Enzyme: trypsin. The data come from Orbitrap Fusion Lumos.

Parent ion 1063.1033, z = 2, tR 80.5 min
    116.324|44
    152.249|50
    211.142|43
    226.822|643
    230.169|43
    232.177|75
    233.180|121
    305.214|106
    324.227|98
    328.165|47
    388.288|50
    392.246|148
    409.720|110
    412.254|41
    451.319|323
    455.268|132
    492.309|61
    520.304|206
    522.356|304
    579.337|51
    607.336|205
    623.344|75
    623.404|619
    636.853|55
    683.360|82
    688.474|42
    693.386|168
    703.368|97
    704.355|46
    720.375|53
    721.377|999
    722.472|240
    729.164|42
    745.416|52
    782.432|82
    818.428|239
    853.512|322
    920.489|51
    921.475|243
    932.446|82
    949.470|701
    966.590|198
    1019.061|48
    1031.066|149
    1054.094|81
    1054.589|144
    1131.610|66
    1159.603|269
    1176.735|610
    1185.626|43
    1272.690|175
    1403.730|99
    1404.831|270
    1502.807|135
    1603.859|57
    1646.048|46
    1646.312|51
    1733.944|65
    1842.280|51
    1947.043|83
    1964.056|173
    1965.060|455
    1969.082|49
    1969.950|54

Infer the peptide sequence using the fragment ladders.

The neutral mass is 2124.192 Da for the 2+ precursor at m/z 1063.1033.

y ladder, read from the C-terminal end, beginning with water plus a proton (19.018):
y1 451.319: +432.301 = K(+304.21)
y2 522.356: +71.037 = A
y3 623.404: +101.048 = T
y4 722.472: +99.068 = V
y5 853.512: +131.040 = M
y6 966.590: +113.078 = L/I
y8 1176.735: +210.145 = a gap, perhaps L/I + P
y10 1404.831: +228.096 = a gap, perhaps D + L/I, or E + V, or M + P, or N + N
Last y -> MH+ (whole peptide): 720.37 = unidentified residues

b ions: N-terminus first, starting mass one proton (1.007):
b1 392.246: +391.239 = S with the terminal +304.21
b2 520.304: +128.058 = Q
b3 607.336: +87.032 = S
b4 721.377: +114.041 = N
b5 818.428: +97.051 = P
b6 949.470: +131.042 = M
b8 1159.603: +210.133 = a gap, perhaps L/I + P
b9 1272.690: +113.087 = L/I
b10 1403.730: +131.040 = M
b11 1502.807: +99.077 = V
b12 1603.859: +101.052 = T
Delta (MH+ - H2O - last b): 503.33 = a gap, perhaps A + K(+304.21)

These singly charged ions give only part of the sequence: [TMTpro]-SQSNPM[210.133]LMVTAK[TMTpro]. L = Leu or Ile.

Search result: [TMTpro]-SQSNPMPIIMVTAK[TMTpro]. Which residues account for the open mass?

- PI: calculated 210.137, observed 210.133
The peptide's calculated mass is 2124.193 Da.

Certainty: 0.99
Peaks accounted for:
  211.142 int PI
  305.214 intact tag
  324.227 int PII
  392.246 b(1)
  451.319 y(1)
  455.268 int MPII
  492.309 a(2)
  520.304 b(2)
  522.356 y(2)
  579.337 a(3)
  607.336 b(3)
  623.404 y(3)
  683.360 int PMPIIM
  693.386 a(4)
  703.368 b(4)-18
  704.355 b(4)-17
  721.377 b(4)
  722.472 y(4)
  818.428 b(5)
  853.512 y(5)
  921.475 a(6)
  932.446 b(6)-17
  949.470 b(6)
  966.590 y(6)
  1054.094 parent-18(2+)
  1054.589 parent-17(2+)
  1131.610 a(8)
  1159.603 b(8)
  1176.735 y(8)
  1272.690 b(9)
  1403.730 b(10)
  1404.831 y(10)
  1502.807 b(11)
  1603.859 b(12)
  1733.944 y(13)